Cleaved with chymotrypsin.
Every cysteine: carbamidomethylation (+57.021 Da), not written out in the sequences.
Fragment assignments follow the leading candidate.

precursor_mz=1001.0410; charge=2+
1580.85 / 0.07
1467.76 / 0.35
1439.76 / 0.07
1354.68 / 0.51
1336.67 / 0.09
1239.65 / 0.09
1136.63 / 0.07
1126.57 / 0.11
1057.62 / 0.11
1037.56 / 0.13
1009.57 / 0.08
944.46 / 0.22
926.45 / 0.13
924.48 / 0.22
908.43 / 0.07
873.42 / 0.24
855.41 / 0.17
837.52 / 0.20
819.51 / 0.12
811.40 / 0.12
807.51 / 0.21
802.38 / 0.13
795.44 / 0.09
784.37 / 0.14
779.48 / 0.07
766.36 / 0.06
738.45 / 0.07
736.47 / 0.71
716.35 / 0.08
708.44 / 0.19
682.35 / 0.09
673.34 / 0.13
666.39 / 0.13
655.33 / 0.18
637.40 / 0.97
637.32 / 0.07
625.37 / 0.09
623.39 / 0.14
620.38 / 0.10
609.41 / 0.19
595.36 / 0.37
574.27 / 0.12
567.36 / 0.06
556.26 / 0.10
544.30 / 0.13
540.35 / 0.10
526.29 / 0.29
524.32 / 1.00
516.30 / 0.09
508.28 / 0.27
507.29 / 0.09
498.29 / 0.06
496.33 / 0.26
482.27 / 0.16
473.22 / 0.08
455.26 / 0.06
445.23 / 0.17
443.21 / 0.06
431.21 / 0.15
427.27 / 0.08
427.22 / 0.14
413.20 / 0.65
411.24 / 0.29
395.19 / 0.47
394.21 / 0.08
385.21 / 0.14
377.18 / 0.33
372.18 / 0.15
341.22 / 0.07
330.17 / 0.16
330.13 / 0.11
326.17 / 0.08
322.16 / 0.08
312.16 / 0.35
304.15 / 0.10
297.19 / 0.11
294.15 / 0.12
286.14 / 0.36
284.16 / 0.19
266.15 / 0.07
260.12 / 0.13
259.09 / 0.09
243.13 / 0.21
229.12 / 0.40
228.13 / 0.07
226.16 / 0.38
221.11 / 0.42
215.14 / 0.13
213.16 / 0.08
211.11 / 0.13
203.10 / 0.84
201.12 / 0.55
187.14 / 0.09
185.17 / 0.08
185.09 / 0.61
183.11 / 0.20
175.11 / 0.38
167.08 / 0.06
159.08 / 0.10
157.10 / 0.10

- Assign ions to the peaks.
  221.11 -> y_2 | 322.16 -> y_3 | 1057.62 -> y_10 | 229.12 -> b_2 | 330.17 -> b_3 | 431.21 -> b_4 | 544.30 -> b_5 | 673.34 -> b_6 | 802.38 -> b_7 | 873.42 -> b_8 | 944.46 -> b_9 | 1354.68 -> b_13 | 1467.76 -> b_14 | 1580.85 -> b_15 | 203.10 -> y_2-H2O | 304.15 -> y_3-H2O | 516.30 -> y_5-H2O | 1439.76 -> y_14-H2O | 211.11 -> b_2-H2O | 312.16 -> b_3-H2O | 413.20 -> b_4-H2O | 526.29 -> b_5-H2O | 655.33 -> b_6-H2O | 784.37 -> b_7-H2O | 855.41 -> b_8-H2O | 926.45 -> b_9-H2O | 1336.67 -> b_13-H2O | 201.12 -> a_2 | 297.19 -> int. APK | 330.13 -> int. EEA | 341.22 -> int. NII | 372.18 -> int. LEE | 411.24 -> int. PKAN | 427.27 -> int. KANI | 443.21 -> int. LEEA | 445.23 -> int. TTLE | 473.22 -> int. TLEE | 524.32 -> int. PKANI | 637.40 -> int. PKANII

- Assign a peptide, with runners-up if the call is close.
  EVTTLEEAAPKANIIVTTT
P(correct): 99%
Other candidates: none close

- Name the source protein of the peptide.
  Adenosylhomocysteinase (ahcy-1, P27604), residues 260 to 278.